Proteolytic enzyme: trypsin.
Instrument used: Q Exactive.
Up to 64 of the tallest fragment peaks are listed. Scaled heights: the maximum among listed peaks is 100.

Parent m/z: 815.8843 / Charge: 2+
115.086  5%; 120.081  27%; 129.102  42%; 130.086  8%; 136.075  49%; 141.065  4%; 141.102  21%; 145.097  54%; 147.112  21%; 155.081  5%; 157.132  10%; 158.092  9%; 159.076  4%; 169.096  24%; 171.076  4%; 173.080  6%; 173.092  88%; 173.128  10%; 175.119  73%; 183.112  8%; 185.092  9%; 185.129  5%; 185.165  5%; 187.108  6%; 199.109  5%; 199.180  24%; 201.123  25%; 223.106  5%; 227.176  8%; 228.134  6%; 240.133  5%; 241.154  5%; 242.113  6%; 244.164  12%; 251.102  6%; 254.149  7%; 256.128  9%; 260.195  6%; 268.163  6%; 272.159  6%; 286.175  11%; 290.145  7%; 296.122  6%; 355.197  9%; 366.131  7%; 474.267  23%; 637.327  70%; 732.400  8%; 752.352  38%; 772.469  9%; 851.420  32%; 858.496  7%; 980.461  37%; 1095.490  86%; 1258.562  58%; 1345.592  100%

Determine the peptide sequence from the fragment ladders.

With a charge of 2+, the precursor at m/z 815.8843 amounts to 1629.754 Da as a neutral molecule.

y series | from C-terminus | start H2O + H+ (19.018):
y1 175.119: +156.101 = R
y2 290.145: +115.026 = D
y4 474.267: +184.122 = maybe A + L/I; order not shown
y5 637.327: +163.060 = Y
y6 752.352: +115.025 = D
y7 851.420: +99.068 = V
y8 980.461: +129.041 = E
y9 1095.490: +115.029 = D
y10 1258.562: +163.072 = Y
y11 1345.592: +87.030 = S
Subtract the last y ion from the whole peptide (MH+): 285.17 = a gap (residues unknown)

b series, N-terminal end first, starting from the mass of a proton (1.007):
b2 173.092: +172.085 = maybe A + T; order not shown
b3 286.175: +113.083 = L/I

Combined: [gap 172.085]LSYDEVDY[gap 184.122]DR. These steps give only the mass of each gap. L = Leu or Ile.

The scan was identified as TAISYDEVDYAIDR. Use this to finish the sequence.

172.085 Da is TA, whose residues add up to 172.085.
184.122 Da is AI, whose residues add up to 184.121.
Calculated mass 1629.752 Da; observed 1629.754 Da.

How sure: high
What each peak is: 136.075 (imm Y); 145.097 (a(2)); 155.081 (b(2)-H2O); 157.132 (int AI-CO); 158.092 (y(1)-NH3); 173.092 (b(2)); 173.128 (int IS-CO); 175.119 (y(1)); 183.112 (int IS-H2O); 185.129 (int AI); 201.123 (int IS); 223.106 (int SY-CO); 251.102 (int SY); 254.149 (int AIS-H2O); 268.163 (b(3)-H2O); 272.159 (int AIS); 286.175 (b(3)); 290.145 (y(2)); 355.197 (b(4)-H2O); 366.131 (int SYD); 474.267 (y(4)); 637.327 (y(5)); 752.352 (y(6)); 851.420 (y(7)); 980.461 (y(8)); 1095.490 (y(9)); 1258.562 (y(10)); 1345.592 (y(11))